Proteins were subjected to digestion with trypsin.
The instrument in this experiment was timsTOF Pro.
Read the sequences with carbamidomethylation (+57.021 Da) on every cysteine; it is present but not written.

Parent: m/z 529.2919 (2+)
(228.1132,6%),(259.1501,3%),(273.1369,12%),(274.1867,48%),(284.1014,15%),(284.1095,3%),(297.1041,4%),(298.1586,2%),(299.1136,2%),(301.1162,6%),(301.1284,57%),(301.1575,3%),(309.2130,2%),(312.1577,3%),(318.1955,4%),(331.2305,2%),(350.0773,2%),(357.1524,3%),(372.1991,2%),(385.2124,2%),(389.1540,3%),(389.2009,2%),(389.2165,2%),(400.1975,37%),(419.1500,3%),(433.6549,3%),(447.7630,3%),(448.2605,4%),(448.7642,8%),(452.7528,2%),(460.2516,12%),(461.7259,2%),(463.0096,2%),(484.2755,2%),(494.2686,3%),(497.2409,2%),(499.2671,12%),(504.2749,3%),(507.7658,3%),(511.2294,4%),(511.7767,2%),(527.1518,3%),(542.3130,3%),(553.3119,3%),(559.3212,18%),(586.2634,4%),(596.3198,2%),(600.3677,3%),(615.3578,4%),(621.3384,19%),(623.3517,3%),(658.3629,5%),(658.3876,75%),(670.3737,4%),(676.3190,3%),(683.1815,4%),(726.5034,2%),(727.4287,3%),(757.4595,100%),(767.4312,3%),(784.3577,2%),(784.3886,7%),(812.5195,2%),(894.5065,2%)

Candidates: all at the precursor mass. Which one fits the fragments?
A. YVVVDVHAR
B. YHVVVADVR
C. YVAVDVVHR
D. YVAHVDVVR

B
b and y ions matched: 2 for A, 12 for B, 2 for C and 4 for D.

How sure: 0.99
Labelled peaks:
mz,ion
757.46,y7
658.39,y6
301.13,b2
274.19,y2
400.20,b3
559.32,y5
499.27,b4
273.14,a2
460.25,y4
784.39,b7
447.76,y8^2+
894.51,y8
389.22,y3
372.20,a3